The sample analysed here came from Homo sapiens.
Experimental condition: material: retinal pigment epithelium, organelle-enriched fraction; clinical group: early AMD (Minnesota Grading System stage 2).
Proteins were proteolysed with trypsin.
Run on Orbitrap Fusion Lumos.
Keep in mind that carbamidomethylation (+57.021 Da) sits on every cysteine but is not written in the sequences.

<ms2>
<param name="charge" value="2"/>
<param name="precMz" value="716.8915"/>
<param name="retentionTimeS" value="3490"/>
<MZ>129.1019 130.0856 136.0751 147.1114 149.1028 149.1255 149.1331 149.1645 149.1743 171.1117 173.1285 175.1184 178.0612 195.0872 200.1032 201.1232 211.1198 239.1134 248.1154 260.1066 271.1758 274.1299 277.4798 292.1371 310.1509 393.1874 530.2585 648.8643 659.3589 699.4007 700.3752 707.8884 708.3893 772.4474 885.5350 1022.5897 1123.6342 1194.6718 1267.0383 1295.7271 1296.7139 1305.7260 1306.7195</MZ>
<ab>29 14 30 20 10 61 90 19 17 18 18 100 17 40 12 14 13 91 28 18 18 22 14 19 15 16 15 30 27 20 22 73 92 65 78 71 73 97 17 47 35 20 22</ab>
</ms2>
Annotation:
y1	175.1184
y10	1194.6718
precursor-NH3 2+	708.3893
b2	239.1134
y7	885.5350
precursor-H2O 2+	707.8884
y9	1123.6342
y8	1022.5897
y6	772.4474
y11	1295.7271
y5	659.3589
b3-H2O	292.1371
y2-NH3	271.1758
b4-H2O	393.1874
b3	310.1509
a2	211.1198
Interpretation: HTATHLLNWALR
P(correct): 99%
Modified residues: none; Theoretical neutral mass: 1431.7735 Da; Precursor mass error: -3.5 ppm; Intensity explained: 57%; Bonds covered: 8 of 11; Taxon: Homo sapiens; Measured neutral mass: 1431.768 Da